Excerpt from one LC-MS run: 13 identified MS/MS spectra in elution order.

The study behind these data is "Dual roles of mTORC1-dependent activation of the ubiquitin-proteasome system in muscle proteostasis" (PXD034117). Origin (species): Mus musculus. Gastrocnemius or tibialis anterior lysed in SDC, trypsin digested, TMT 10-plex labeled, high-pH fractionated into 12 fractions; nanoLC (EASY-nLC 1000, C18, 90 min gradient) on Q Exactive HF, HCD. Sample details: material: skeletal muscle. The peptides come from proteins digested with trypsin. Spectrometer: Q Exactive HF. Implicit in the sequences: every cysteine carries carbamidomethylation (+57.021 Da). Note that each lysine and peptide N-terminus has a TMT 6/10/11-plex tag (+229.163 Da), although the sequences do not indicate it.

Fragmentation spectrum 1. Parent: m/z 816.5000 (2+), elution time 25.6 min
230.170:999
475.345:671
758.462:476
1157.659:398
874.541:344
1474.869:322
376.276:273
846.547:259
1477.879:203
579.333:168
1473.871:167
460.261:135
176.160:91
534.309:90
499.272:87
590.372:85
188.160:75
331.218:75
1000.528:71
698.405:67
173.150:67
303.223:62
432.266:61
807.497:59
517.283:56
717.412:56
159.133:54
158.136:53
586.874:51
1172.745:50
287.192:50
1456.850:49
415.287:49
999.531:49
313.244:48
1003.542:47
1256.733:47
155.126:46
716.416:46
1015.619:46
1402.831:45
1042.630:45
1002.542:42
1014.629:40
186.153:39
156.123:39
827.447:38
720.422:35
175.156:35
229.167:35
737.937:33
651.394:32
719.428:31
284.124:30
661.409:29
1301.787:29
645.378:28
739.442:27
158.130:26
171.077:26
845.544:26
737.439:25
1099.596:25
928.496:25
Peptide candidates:
* TEGKPADVK (0.99)
Bonds covered: 8 of 8
Measured neutral mass: 1630.985 Da
Peak labels: 376.28 [y1]; 475.35 [y2]; 590.37 [y3]; 661.41 [y4]; 758.46 [y5]; 1172.75 [y7]; 586.87 [y7 2+]; 1301.79 [y8]; 651.39 [y8 2+]; 331.22 [b1]; 460.26 [b2]; 517.28 [b3]; 874.54 [b4]; 1042.63 [b6]; 1157.66 [b7]; 579.33 [b7 2+]; 1256.73 [b8]; 499.27 [b3-H2O]; 303.22 [a1]; 432.27 [a2]; 846.55 [a4]; 807.50 [p-H2O 2+]; 284.12 [int(PAD)]; 415.29 [int(GK)]; 230.17 [tag ion]

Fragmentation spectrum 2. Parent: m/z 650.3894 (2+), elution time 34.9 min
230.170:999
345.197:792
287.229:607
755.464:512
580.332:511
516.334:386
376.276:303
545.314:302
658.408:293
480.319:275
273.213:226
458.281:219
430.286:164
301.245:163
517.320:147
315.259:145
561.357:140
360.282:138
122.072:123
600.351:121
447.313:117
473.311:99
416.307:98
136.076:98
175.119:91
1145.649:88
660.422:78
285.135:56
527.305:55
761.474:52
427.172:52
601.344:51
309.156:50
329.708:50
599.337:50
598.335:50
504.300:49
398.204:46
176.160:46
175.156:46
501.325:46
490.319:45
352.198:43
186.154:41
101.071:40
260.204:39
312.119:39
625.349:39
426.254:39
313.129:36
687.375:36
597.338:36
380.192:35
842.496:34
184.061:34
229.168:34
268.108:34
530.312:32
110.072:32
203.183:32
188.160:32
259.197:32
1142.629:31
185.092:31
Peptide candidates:
* DLSPPNAK (0.99)
Bonds covered: 7 of 7
Measured neutral mass: 1298.764 Da
Peak labels: 376.28 [y1]; 447.31 [y2]; 561.36 [y3]; 658.41 [y4]; 329.71 [y4 2+]; 755.46 [y5]; 842.50 [y6]; 345.20 [b1]; 458.28 [b2]; 545.31 [b3]; 527.31 [b3-H2O]; 430.29 [a2]; 517.32 [a3]; 309.16 [int(PPN)]; 380.19 [int(PPNA)]; 230.17 [tag ion]

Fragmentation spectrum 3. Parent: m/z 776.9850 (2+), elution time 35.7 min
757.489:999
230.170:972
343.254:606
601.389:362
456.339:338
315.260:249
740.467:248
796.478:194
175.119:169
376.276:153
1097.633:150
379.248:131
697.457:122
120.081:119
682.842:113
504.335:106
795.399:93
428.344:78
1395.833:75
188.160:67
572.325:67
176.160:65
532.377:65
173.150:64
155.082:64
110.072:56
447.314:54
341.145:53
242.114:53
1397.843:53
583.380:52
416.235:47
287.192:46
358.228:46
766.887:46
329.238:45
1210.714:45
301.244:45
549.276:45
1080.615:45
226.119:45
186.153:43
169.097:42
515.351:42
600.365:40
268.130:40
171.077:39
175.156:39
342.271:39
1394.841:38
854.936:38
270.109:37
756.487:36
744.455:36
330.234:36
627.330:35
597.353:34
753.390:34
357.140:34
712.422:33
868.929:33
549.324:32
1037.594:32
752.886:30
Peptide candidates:
* LLPQDPQKR (0.95)
Bonds covered: 5 of 8
Measured neutral mass: 1551.955 Da
Peak labels: 175.12 [y1]; 532.38 [y2]; 757.49 [y4]; 379.25 [y4 2+]; 1097.63 [y7]; 1210.71 [y8]; 343.25 [b1]; 456.34 [b2]; 796.48 [b5]; 515.35 [y2-NH3]; 740.47 [y4-NH3]; 315.26 [a1]; 428.34 [a2]; 226.12 [int(PQ)]; 341.15 [int(PQD)]; 583.38 [int(PQK)]; 230.17 [tag ion]

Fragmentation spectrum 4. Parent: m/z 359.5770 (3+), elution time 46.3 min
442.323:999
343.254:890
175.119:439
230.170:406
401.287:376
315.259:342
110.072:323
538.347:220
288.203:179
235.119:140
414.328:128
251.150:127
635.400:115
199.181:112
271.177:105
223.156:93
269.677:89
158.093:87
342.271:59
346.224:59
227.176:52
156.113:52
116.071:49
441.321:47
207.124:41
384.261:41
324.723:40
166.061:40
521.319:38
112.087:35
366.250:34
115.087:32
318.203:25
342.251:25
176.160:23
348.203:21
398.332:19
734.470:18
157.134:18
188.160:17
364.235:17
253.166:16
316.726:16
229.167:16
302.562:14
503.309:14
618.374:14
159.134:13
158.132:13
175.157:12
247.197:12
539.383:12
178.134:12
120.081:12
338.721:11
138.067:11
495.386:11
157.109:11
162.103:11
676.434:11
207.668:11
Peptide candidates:
* IVPHLLR (0.99)
Bonds covered: 6 of 6
Measured neutral mass: 1075.709 Da
Peak labels: 175.12 [y1]; 288.20 [y2]; 401.29 [y3]; 538.35 [y4]; 269.68 [y4 2+]; 635.40 [y5]; 318.20 [y5 2+]; 734.47 [y6]; 343.25 [b1]; 442.32 [b2]; 676.43 [b4]; 338.72 [b4 2+]; 157.11 [y1-H2O]; 158.09 [y1-NH3]; 271.18 [y2-NH3]; 384.26 [y3-NH3]; 521.32 [y4-NH3]; 618.37 [y5-NH3]; 315.26 [a1]; 414.33 [a2]; 199.18 [int(LL-CO)]; 207.12 [int(PH-CO)]; 223.16 [int(HL-CO)]; 227.18 [int(LL)]; 235.12 [int(PH)]; 251.15 [int(HL)]; 348.20 [int(PHL)]; 364.24 [int(HLL)]; 110.07 [imm H]; 112.09 [imm R-NH3]; 230.17 [tag ion]

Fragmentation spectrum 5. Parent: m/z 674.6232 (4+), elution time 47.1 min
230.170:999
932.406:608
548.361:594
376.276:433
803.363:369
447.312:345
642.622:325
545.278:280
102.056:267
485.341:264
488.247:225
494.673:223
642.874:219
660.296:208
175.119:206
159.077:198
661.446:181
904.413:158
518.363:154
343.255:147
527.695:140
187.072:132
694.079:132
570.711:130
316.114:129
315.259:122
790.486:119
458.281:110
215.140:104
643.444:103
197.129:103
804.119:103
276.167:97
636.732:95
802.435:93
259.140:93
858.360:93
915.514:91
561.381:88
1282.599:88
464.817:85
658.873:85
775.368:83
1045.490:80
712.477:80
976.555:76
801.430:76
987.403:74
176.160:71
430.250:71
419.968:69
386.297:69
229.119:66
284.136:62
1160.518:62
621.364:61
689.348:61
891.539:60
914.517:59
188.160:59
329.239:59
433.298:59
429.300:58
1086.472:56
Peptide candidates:
* IKVEKPVVEM(ox)DGDEM(ox)TR (0.90)
Bonds covered: 8 of 16
Measured neutral mass: 2694.464 Da
Peak labels: 175.12 [y1]; 276.17 [y2]; 343.26 [b1]; 464.82 [b4 2+]; 643.44 [b5 2+]; 429.30 [b5 3+]; 494.67 [b7 3+]; 527.70 [b8 3+]; 570.71 [b9 3+]; 259.14 [y2-NH3]; 488.25 [y4-CH4SO]; 660.30 [y6-CH4SO]; 315.26 [a1]; 102.06 [imm E]; 230.17 [tag ion]

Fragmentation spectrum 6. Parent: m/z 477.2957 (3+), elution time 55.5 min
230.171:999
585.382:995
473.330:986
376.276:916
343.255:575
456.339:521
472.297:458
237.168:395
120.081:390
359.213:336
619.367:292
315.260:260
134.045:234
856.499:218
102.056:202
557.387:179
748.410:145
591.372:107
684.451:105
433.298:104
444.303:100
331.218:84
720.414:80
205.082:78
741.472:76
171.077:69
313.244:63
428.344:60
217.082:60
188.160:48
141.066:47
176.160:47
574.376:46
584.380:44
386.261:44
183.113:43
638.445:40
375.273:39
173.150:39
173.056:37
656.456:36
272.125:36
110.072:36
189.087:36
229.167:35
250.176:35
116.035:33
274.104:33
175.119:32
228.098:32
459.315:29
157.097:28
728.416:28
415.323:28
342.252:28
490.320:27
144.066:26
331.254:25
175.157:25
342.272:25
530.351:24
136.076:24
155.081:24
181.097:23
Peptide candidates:
* IIEVGDTPK (0.99)
Bonds covered: 8 of 8
Measured neutral mass: 1428.865 Da
Peak labels: 376.28 [y1]; 473.33 [y2]; 237.17 [y2 2+]; 574.38 [y3]; 343.26 [b1]; 456.34 [b2]; 585.38 [b3]; 684.45 [b4]; 741.47 [b5]; 856.50 [b6]; 728.42 [y5-H2O]; 315.26 [a1]; 428.34 [a2]; 557.39 [a3]; 656.46 [a4]; 157.10 [int(VG)]; 173.06 [int(GD)]; 189.09 [int(DT-CO)]; 217.08 [int(DT)]; 272.13 [int(VGD)]; 274.10 [int(GDT)]; 102.06 [imm E]; 230.17 [tag ion]

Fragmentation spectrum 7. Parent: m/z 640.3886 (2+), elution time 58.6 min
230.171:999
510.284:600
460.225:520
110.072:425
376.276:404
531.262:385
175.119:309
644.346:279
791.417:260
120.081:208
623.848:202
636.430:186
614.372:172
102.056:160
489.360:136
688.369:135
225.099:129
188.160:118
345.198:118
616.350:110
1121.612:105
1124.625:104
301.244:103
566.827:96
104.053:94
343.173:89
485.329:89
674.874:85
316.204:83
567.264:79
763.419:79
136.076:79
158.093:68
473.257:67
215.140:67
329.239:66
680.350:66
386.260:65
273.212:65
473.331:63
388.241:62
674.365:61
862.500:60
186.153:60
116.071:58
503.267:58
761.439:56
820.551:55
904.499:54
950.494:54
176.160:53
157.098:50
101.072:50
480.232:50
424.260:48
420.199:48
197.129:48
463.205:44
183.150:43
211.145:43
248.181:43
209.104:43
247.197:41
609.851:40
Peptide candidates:
* DDAIFIK (0.99)
Bonds covered: 6 of 6
Measured neutral mass: 1278.763 Da
Peak labels: 376.28 [y1]; 489.36 [y2]; 636.43 [y3]; 820.55 [y5]; 345.20 [b1]; 460.23 [b2]; 531.26 [b3]; 644.35 [b4]; 791.42 [b5]; 904.50 [b6]; 503.27 [a3]; 616.35 [a4]; 763.42 [a5]; 120.08 [imm F]; 230.17 [tag ion]

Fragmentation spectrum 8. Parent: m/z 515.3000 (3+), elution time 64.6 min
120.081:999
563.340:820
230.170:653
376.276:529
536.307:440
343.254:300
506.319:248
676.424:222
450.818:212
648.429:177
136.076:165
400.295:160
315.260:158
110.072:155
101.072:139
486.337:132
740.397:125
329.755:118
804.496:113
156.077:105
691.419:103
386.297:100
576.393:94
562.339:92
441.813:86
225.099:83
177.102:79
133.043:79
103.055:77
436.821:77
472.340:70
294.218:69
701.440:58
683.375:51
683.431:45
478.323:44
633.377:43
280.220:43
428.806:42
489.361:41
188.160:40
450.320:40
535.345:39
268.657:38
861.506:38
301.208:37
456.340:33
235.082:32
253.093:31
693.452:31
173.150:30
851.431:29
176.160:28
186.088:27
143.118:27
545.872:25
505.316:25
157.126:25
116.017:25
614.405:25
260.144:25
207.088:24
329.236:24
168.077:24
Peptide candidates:
* LYGIQGFCK (0.90)
Bonds covered: 8 of 8
Measured neutral mass: 1542.878 Da
Peak labels: 376.28 [y1]; 536.31 [y2]; 268.66 [y2 2+]; 683.38 [y3]; 740.40 [y4]; 343.25 [b1]; 506.32 [b2]; 563.34 [b3]; 676.42 [b4]; 861.51 [b6]; 260.14 [y2-NH3 2+]; 851.43 [y5-NH3]; 315.26 [a1]; 478.32 [a2]; 535.35 [a3]; 648.43 [a4]; 186.09 [int(QG)]; 101.07 [imm Q]; 120.08 [imm F]; 133.04 [imm C(cam)]; 136.08 [imm Y]; 230.17 [tag ion]

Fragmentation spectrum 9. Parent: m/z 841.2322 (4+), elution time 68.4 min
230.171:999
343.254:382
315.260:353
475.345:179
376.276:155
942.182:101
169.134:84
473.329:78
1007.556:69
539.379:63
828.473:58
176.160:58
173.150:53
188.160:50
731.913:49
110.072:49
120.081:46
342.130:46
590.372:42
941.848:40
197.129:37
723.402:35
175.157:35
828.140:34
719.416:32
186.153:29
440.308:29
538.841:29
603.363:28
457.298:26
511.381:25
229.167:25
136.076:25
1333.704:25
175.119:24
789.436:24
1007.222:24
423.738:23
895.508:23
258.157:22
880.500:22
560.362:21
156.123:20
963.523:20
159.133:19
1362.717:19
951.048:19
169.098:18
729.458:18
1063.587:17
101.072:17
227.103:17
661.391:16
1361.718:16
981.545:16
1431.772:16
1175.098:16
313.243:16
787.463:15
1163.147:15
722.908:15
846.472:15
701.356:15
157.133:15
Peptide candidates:
* IPVPEDKYTALVDQEEKEDVK (0.99)
Bonds covered: 13 of 20
Measured neutral mass: 3360.900 Da
Peak labels: 376.28 [y1]; 475.35 [y2]; 590.37 [y3]; 719.42 [y4]; 538.84 [y5 2+]; 603.36 [y6 2+]; 731.91 [y8 2+]; 895.51 [y11 2+]; 981.55 [y13 2+]; 828.14 [y15 3+]; 941.85 [y18 3+]; 1007.22 [y20 3+]; 343.25 [b1]; 440.31 [b2]; 539.38 [b3]; 880.50 [b6]; 722.91 [y8-H2O 2+]; 723.40 [y8-NH3 2+]; 315.26 [a1]; 511.38 [a3]; 169.13 [int(PV-CO)]; 197.13 [int(PV)]; 227.10 [int(PE)]; 342.13 [int(PED)]; 101.07 [imm Q]; 136.08 [imm Y]; 230.17 [tag ion]; 828.47 [y15 3+ iso1]; 942.18 [y18 3+ iso1]; 1007.56 [y20 3+ iso1]

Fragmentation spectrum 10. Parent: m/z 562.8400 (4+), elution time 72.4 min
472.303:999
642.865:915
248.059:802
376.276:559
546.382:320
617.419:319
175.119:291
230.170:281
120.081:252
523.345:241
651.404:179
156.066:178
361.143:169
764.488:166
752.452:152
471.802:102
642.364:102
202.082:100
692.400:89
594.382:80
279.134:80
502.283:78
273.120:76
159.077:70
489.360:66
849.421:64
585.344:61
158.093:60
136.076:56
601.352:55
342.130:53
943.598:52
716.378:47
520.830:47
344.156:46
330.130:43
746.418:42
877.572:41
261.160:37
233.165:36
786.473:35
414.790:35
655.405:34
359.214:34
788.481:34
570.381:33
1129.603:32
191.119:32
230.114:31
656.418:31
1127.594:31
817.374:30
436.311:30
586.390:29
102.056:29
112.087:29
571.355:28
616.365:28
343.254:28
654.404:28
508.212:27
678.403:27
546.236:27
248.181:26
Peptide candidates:
* LKGADPEDVITGAFK (0.90)
Bonds covered: 11 of 14
Measured neutral mass: 2247.331 Da
Peak labels: 376.28 [y1]; 523.35 [y2]; 594.38 [y3]; 651.40 [y4]; 752.45 [y5]; 343.25 [b1]; 414.79 [b4 2+]; 943.60 [b5]; 472.30 [b5 2+]; 520.83 [b6 2+]; 642.87 [b8 2+]; 692.40 [b9 2+]; 159.08 [int(TG)]; 230.11 [int(TGA)]; 342.13 [int(DPE)]; 601.35 [int(KGAD)]; 102.06 [imm E]; 120.08 [imm F]; 230.17 [tag ion]

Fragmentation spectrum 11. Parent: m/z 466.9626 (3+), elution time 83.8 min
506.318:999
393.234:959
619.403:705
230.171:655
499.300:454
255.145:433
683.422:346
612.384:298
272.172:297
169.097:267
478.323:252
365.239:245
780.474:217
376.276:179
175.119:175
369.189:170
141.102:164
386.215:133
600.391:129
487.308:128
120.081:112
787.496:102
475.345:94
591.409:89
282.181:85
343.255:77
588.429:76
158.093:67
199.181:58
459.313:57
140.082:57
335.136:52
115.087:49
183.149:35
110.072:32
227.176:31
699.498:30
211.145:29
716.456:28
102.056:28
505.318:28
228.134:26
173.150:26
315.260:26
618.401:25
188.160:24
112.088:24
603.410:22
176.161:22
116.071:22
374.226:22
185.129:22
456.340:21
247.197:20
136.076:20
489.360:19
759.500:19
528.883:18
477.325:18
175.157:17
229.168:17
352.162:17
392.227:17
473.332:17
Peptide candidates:
* YLLPAILNPR (0.99)
Bonds covered: 9 of 9
Measured neutral mass: 1397.866 Da
Peak labels: 175.12 [y1]; 272.17 [y2]; 386.22 [y3]; 499.30 [y4]; 612.38 [y5]; 683.42 [y6]; 780.47 [y7]; 393.23 [b1]; 506.32 [b2]; 619.40 [b3]; 716.46 [b4]; 787.50 [b5]; 158.09 [y1-NH3]; 255.15 [y2-NH3]; 369.19 [y3-NH3]; 365.24 [a1]; 478.32 [a2]; 591.41 [a3]; 759.50 [a5]; 141.10 [int(PA-CO)]; 169.10 [int(PA)]; 183.15 [int(LP-CO)]; 185.13 [int(AI)]; 199.18 [int(LL-CO)]; 211.15 [int(LP)]; 227.18 [int(LL)]; 228.13 [int(LN)]; 282.18 [int(LPA)]; 112.09 [imm R-NH3]; 136.08 [imm Y]; 230.17 [tag ion]

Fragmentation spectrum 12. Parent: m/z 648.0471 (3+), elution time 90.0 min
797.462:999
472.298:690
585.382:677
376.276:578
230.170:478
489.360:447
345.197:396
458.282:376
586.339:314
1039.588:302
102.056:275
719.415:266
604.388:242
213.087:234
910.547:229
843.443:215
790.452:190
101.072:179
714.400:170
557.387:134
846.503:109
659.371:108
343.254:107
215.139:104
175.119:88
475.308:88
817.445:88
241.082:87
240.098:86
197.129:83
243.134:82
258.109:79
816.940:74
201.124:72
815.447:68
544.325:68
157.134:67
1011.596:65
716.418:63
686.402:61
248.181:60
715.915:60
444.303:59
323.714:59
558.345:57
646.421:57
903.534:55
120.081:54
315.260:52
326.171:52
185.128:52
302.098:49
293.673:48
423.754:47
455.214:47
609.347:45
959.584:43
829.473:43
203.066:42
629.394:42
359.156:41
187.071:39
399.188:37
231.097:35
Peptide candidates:
* LEIPDLELADDLK (0.99)
Bonds covered: 11 of 12
Measured neutral mass: 1941.119 Da
Peak labels: 376.28 [y1]; 489.36 [y2]; 604.39 [y3]; 719.42 [y4]; 790.45 [y5]; 903.53 [y6]; 343.25 [b1]; 472.30 [b2]; 585.38 [b3]; 797.46 [b5]; 910.55 [b6]; 1039.59 [b7]; 315.26 [a1]; 444.30 [a2]; 557.39 [a3]; 1011.60 [a7]; 157.13 [int(LA-CO)]; 185.13 [int(LA)]; 187.07 [int(AD)]; 213.09 [int(PD)]; 215.14 [int(EI-CO)]; 243.13 [int(EI)]; 302.10 [int(ADD)]; 326.17 [int(IPD)]; 455.21 [int(EIPD)]; 102.06 [imm E]; 230.17 [tag ion]

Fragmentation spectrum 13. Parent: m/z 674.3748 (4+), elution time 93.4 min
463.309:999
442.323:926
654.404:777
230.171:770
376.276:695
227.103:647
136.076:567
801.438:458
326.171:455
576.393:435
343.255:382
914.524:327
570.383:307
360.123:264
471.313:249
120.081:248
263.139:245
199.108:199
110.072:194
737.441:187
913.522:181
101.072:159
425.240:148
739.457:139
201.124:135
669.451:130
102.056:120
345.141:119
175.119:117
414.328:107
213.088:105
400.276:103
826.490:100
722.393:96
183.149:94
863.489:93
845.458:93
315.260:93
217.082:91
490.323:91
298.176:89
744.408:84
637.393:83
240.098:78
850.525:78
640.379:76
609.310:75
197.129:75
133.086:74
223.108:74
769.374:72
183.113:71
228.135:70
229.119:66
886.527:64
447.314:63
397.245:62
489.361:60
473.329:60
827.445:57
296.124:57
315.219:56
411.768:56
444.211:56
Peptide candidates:
* LVPDM(ox)IPEVVSEQVSSYLSK (0.99)
Bonds covered: 11 of 19
Measured neutral mass: 2693.470 Da
Peak labels: 376.28 [y1]; 463.31 [y2]; 576.39 [y3]; 739.46 [y4]; 826.49 [y5]; 913.52 [y6]; 343.26 [b1]; 442.32 [b2]; 654.40 [b4]; 801.44 [b5]; 914.52 [b6]; 737.44 [b5-CH4SO]; 850.53 [b6-CH4SO]; 315.26 [a1]; 414.33 [a2]; 886.53 [a6]; 183.11 [int(LS-H2O)]; 197.13 [int(VP)]; 199.11 [int(PE-CO)]; 201.12 [int(LS)]; 213.09 [int(PD)]; 217.08 [int(SE)]; 227.10 [int(PE)]; 228.14 [int(QV)]; 229.12 [int(EV)]; 326.17 [int(PEV)]; 345.14 [int(SEQ)]; 360.12 [int(PDM(ox))]; 425.24 [int(PEVV)]; 444.21 [int(VSEQ)]; 101.07 [imm Q]; 102.06 [imm E]; 136.08 [imm Y]; 230.17 [tag ion]